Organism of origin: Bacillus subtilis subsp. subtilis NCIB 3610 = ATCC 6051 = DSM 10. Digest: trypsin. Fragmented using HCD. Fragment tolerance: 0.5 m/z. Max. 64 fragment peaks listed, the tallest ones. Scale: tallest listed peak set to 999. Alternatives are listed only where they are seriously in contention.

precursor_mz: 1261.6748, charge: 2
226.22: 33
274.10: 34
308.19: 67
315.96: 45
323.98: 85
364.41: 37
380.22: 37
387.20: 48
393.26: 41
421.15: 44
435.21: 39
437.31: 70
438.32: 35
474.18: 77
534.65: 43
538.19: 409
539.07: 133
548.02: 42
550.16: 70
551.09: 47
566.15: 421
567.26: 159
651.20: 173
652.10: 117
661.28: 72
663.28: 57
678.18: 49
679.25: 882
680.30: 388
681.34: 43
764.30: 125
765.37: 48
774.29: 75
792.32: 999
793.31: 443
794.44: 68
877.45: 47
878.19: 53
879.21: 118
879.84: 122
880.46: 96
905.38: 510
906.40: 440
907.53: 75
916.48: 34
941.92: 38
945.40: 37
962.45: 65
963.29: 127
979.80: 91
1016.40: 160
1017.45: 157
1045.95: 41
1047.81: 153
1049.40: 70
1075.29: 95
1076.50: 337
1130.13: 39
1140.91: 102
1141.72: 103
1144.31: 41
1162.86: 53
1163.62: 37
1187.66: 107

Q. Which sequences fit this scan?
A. IEEGHLLIGLSSSGLHSNGFSLVR 0.95

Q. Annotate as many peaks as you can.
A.
792.32 y7+ or b7+
679.25 b6+
905.38 b8+
566.15 b5+
538.19 a5+
680.30 b6+ isotope
1076.50 y21++
651.20 a6+
1016.40 y9+
567.26 b5+ isotope
1047.81 y20++
764.30 a7+
879.21 y8+
1140.91 y22++
474.18 y4+
962.45 b9+
678.18 y6+
387.20 y3+
877.45 a8+
945.40 b9-NH3+
274.10 y2+

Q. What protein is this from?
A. Phosphoribosylformylglycinamidine cyclo-ligase (purM, P12043), residues 172 to 195.